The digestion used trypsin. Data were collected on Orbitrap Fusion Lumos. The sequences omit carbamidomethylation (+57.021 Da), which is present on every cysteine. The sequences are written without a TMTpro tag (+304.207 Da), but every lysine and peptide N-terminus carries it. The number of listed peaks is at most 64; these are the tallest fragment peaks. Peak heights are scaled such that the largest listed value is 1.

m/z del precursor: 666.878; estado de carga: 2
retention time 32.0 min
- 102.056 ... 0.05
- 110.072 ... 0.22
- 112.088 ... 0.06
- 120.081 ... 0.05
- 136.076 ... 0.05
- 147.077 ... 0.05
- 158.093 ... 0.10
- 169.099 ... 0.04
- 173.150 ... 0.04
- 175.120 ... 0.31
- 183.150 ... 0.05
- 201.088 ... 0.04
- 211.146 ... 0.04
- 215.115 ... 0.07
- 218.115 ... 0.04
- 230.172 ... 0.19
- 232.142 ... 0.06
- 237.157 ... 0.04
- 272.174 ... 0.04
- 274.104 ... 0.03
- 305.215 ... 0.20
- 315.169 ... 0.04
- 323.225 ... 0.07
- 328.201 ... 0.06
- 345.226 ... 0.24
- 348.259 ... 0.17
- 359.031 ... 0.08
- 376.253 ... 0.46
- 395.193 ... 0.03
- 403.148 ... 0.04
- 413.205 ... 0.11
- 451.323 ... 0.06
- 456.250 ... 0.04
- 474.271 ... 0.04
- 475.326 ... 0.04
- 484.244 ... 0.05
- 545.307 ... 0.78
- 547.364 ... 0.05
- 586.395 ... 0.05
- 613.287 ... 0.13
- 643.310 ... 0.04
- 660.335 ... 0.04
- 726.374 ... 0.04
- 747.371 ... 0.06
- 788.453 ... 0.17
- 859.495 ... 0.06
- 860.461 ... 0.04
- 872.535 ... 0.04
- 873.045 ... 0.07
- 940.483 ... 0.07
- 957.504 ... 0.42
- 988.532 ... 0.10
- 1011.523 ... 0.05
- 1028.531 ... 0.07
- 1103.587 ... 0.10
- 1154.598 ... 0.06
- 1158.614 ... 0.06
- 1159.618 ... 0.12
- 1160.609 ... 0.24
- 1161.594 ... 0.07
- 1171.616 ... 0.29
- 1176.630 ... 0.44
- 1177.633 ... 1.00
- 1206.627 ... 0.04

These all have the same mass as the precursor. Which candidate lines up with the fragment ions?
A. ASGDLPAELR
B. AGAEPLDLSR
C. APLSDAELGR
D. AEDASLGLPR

Option C, APLSDAELGR. b and y ions matched in the spectrum: 4 for A, 4 for B, 14 for C and 5 for D.

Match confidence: secure
What each peak is: 545.307 is y5, 376.253 is b1, 957.504 is y9, 175.120 is y1, 345.226 is y3, 305.215 is cleaved tag, 348.259 is a1, 788.453 is b5, 613.287 is int PLSDAE, 413.205 is int PLSD, 158.093 is y1-NH3, 988.532 is b7, 940.483 is y9-NH3, 215.115 is y2-NH3, 232.142 is y2, 328.201 is y3-NH3, 112.088 is imm. R-NH3, 747.371 is y7, 859.495 is b6, 183.150 is int PL-CO, 586.395 is b3, 102.056 is imm. E, 484.244 is int PLSDA, 643.310 is y6-NH3, 660.335 is y6, 201.088 is int AE, 211.146 is int PL, 403.148 is int SDAE, 860.461 is y8, 474.271 is y4, 274.104 is int SDA